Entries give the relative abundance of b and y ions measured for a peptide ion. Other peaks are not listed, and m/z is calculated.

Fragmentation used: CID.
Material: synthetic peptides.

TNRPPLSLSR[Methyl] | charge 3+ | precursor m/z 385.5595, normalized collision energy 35
[
m/z: 189.1346; Int: 0.060 "y(1)"
m/z: 195.1290; Int: 0.030 "y(3)(2+)"
m/z: 216.0979; Int: 0.120 "b(2)"
m/z: 235.1295; Int: 0.020 "b(4)(2+)"
m/z: 238.6450; Int: 0.130 "y(4)(2+)"
m/z: 276.1666; Int: 0.300 "y(2)"
m/z: 283.6559; Int: 0.180 "b(5)(2+)"
m/z: 340.1979; Int: 0.930 "b(6)(2+)"
m/z: 343.7134; Int: 0.030 "y(6)(2+)"
m/z: 372.1990; Int: 0.090 "b(3)"
m/z: 389.2507; Int: 0.020 "y(3)"
m/z: 392.2398; Int: 0.070 "y(7)(2+)"
m/z: 440.2560; Int: 0.060 "b(8)(2+)"
m/z: 469.2518; Int: 0.060 "b(4)"
m/z: 470.2903; Int: 0.560 "y(8)(2+)"
m/z: 476.2827; Int: 1.000 "y(4)"
m/z: 483.7720; Int: 0.020 "b(9)(2+)"
m/z: 527.3118; Int: 0.410 "y(9)(2+)"
m/z: 589.3668; Int: 0.060 "y(5)"
m/z: 679.3886; Int: 0.080 "b(6)"
m/z: 686.4196; Int: 0.020 "y(6)"
m/z: 766.4206; Int: 0.020 "b(7)"
]

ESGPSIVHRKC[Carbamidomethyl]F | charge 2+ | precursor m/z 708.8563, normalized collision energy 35
[
m/z: 326.1169; Int: 0.195 "y(2)"
m/z: 423.7238; Int: 0.073 "y(6)(2+)"
m/z: 454.2119; Int: 0.098 "y(3)"
m/z: 480.2658; Int: 0.049 "y(7)(2+)"
m/z: 482.2540; Int: 0.024 "b(9)(2+)"
m/z: 523.7819; Int: 0.024 "y(8)(2+)"
m/z: 546.3015; Int: 0.171 "b(10)(2+)"
m/z: 571.2722; Int: 0.146 "b(6)"
m/z: 572.3082; Int: 0.390 "y(9)(2+)"
m/z: 600.8190; Int: 0.829 "y(10)(2+)"
m/z: 610.3130; Int: 0.488 "y(4)"
m/z: 626.3168; Int: 0.683 "b(11)(2+)"
m/z: 644.3350; Int: 1.000 "y(11)(2+)"
m/z: 670.3406; Int: 0.073 "b(7)"
m/z: 747.3719; Int: 0.854 "y(5)"
m/z: 807.3995; Int: 0.171 "b(8)"
m/z: 846.4403; Int: 0.927 "y(6)"
m/z: 959.5244; Int: 0.146 "y(7)"
m/z: 963.5007; Int: 0.122 "b(9)"
m/z: 1046.5564; Int: 0.049 "y(8)"
m/z: 1091.5956; Int: 0.171 "b(10)"
]

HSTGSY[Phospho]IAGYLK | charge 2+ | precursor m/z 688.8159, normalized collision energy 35
[
m/z: 225.0982; Int: 0.320 "b(2)"
m/z: 260.1969; Int: 0.160 "y(2)"
m/z: 326.1459; Int: 0.060 "b(3)"
m/z: 332.7050; Int: 0.030 "y(6)(2+)"
m/z: 357.1182; Int: 0.070 "b(6)(2+)"
m/z: 383.1674; Int: 0.040 "b(4)"
m/z: 413.6602; Int: 0.040 "b(7)(2+)"
m/z: 423.2602; Int: 0.090 "y(3)"
m/z: 449.1787; Int: 0.040 "b(8)(2+)"
m/z: 454.2199; Int: 0.030 "y(7)(2+)"
m/z: 470.1994; Int: 0.080 "b(5)"
m/z: 477.6895; Int: 0.060 "b(9)(2+)"
m/z: 480.2816; Int: 0.270 "y(4)"
m/z: 526.2466; Int: 0.070 "y(9)(2+)"
m/z: 551.3188; Int: 0.280 "y(5)"
m/z: 559.2211; Int: 0.110 "b(10)(2+)"
m/z: 576.7704; Int: 0.050 "y(10)(2+)"
m/z: 615.7632; Int: 0.300 "b(11)(2+)"
m/z: 620.2865; Int: 0.160 "y(11)(2+)"
m/z: 664.4028; Int: 0.310 "y(6)"
m/z: 713.2291; Int: 0.070 "b(6)"
m/z: 826.3131; Int: 0.130 "b(7)"
m/z: 897.3502; Int: 0.170 "b(8)"
m/z: 907.4325; Int: 0.070 "y(7)"
m/z: 954.3717; Int: 0.240 "b(9)"
m/z: 994.4645; Int: 0.120 "y(8)"
m/z: 1051.4860; Int: 0.770 "y(9)"
m/z: 1117.4351; Int: 0.350 "b(10)"
m/z: 1152.5337; Int: 1.000 "y(10)"
m/z: 1230.5190; Int: 0.290 "b(11)"
m/z: 1239.5657; Int: 0.420 "y(11)"
]

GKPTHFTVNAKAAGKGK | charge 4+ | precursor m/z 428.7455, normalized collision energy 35
[
m/z: 186.1237; Int: 0.080 "b(2)"
m/z: 261.1452; Int: 0.030 "b(5)(2+)"
m/z: 266.1661; Int: 0.020 "y(6)(2+)"
m/z: 332.2292; Int: 0.010 "y(3)"
m/z: 334.6794; Int: 0.020 "b(6)(2+)"
m/z: 389.2507; Int: 0.020 "y(4)"
m/z: 397.8997; Int: 0.030 "y(12)(3+)"
m/z: 418.2314; Int: 0.020 "b(12)(3+)"
m/z: 422.7536; Int: 0.020 "y(9)(2+)"
m/z: 441.9105; Int: 0.020 "b(13)(3+)"
m/z: 443.5860; Int: 0.050 "y(13)(3+)"
m/z: 460.2878; Int: 0.040 "y(5)"
m/z: 472.2878; Int: 0.020 "y(10)(2+)"
m/z: 491.7589; Int: 0.010 "b(9)(2+)"
m/z: 503.6159; Int: 0.530 "b(15)(3+)"
m/z: 509.6194; Int: 1.000 "y(15)(3+)"
m/z: 521.2831; Int: 0.020 "b(5)"
m/z: 522.8116; Int: 0.120 "y(11)(2+)"
m/z: 527.2775; Int: 0.020 "b(10)(2+)"
m/z: 531.3250; Int: 0.040 "y(6)"
m/z: 591.3250; Int: 0.020 "b(11)(2+)"
m/z: 596.3458; Int: 0.060 "y(12)(2+)"
m/z: 662.3621; Int: 0.010 "b(13)(2+)"
m/z: 664.8753; Int: 0.040 "y(13)(2+)"
]

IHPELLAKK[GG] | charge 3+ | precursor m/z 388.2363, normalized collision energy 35
[
m/z: 230.6475; Int: 0.100 "y(3)(2+)"
m/z: 251.1503; Int: 0.220 "b(2)"
m/z: 261.1557; Int: 0.250 "y(1)"
m/z: 287.1896; Int: 0.150 "y(4)(2+)"
m/z: 295.6685; Int: 0.030 "b(5)(2+)"
m/z: 343.7316; Int: 0.160 "y(5)(2+)"
m/z: 352.2105; Int: 0.290 "b(6)(2+)"
m/z: 387.7291; Int: 0.010 "b(7)(2+)"
m/z: 451.7766; Int: 0.250 "b(8)(2+)"
m/z: 456.7793; Int: 0.750 "y(7)(2+)"
m/z: 460.2878; Int: 0.760 "y(3)"
m/z: 477.2456; Int: 0.120 "b(4)"
m/z: 525.3087; Int: 1.000 "y(8)(2+)"
m/z: 573.3719; Int: 0.090 "y(4)"
m/z: 590.3297; Int: 0.410 "b(5)"
m/z: 686.4559; Int: 0.030 "y(5)"
m/z: 703.4138; Int: 0.060 "b(6)"
]

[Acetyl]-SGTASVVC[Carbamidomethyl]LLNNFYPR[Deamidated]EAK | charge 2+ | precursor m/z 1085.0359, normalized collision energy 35
[
m/z: 359.1561; Int: 0.030 "b(4)"
m/z: 504.2776; Int: 0.030 "y(4)"
m/z: 545.2566; Int: 0.020 "b(6)"
m/z: 601.3304; Int: 1.000 "y(5)"
m/z: 644.3250; Int: 0.100 "b(7)"
m/z: 683.3617; Int: 0.070 "y(11)(2+)"
m/z: 764.3937; Int: 0.160 "y(6)"
m/z: 804.3557; Int: 0.080 "b(8)"
m/z: 812.9113; Int: 0.030 "y(13)(2+)"
m/z: 911.4622; Int: 0.020 "y(7)"
m/z: 911.9432; Int: 0.110 "b(16)(2+)"
m/z: 917.4397; Int: 0.230 "b(9)"
m/z: 1020.5146; Int: 0.090 "y(18)(2+)"
m/z: 1025.5051; Int: 0.220 "y(8)"
m/z: 1030.5238; Int: 0.260 "b(10)"
m/z: 1139.5480; Int: 0.190 "y(9)"
m/z: 1252.6321; Int: 0.020 "y(10)"
m/z: 1258.6096; Int: 0.050 "b(12)"
m/z: 1365.7162; Int: 0.020 "y(11)"
m/z: 1405.6780; Int: 0.290 "b(13)"
m/z: 1525.7468; Int: 0.090 "y(12)"
m/z: 1568.7413; Int: 0.400 "b(14)"
m/z: 1624.8152; Int: 0.050 "y(13)"
m/z: 1810.9156; Int: 0.030 "y(15)"
]

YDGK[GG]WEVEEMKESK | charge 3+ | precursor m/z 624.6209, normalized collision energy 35
[
m/z: 234.1448; Int: 0.350 "y(2)"
m/z: 279.0975; Int: 0.240 "b(2)"
m/z: 311.6651; Int: 0.050 "y(5)(2+)"
m/z: 336.1190; Int: 0.030 "b(3)"
m/z: 363.1874; Int: 0.070 "y(3)"
m/z: 376.1864; Int: 0.040 "y(6)(2+)"
m/z: 440.7077; Int: 0.060 "y(7)(2+)"
m/z: 447.1931; Int: 0.030 "b(6)(2+)"
m/z: 490.2419; Int: 0.300 "y(8)(2+)"
m/z: 491.2824; Int: 0.120 "y(4)"
m/z: 496.7272; Int: 0.030 "b(7)(2+)"
m/z: 554.7632; Int: 0.080 "y(9)(2+)"
m/z: 561.2485; Int: 0.060 "b(8)(2+)"
m/z: 578.2569; Int: 0.140 "b(4)"
m/z: 647.8029; Int: 0.350 "y(10)(2+)"
m/z: 691.2901; Int: 0.020 "b(10)(2+)"
m/z: 751.3655; Int: 0.220 "y(6)"
m/z: 755.3376; Int: 0.080 "b(11)(2+)"
m/z: 764.3362; Int: 0.100 "b(5)"
m/z: 768.8718; Int: 0.210 "y(11)(2+)"
m/z: 797.3825; Int: 1.000 "y(12)(2+)"
m/z: 819.8589; Int: 0.410 "b(12)(2+)"
m/z: 854.8960; Int: 0.420 "y(13)(2+)"
m/z: 863.3749; Int: 0.090 "b(13)(2+)"
m/z: 880.4081; Int: 0.380 "y(7)"
m/z: 893.3788; Int: 0.150 "b(6)"
m/z: 979.4765; Int: 0.100 "y(8)"
m/z: 992.4472; Int: 0.070 "b(7)"
m/z: 1108.5190; Int: 0.020 "y(9)"
m/z: 1121.4899; Int: 0.040 "b(8)"
m/z: 1250.5323; Int: 0.020 "b(9)"
m/z: 1294.5984; Int: 0.030 "y(10)"
m/z: 1381.5729; Int: 0.020 "b(10)"
]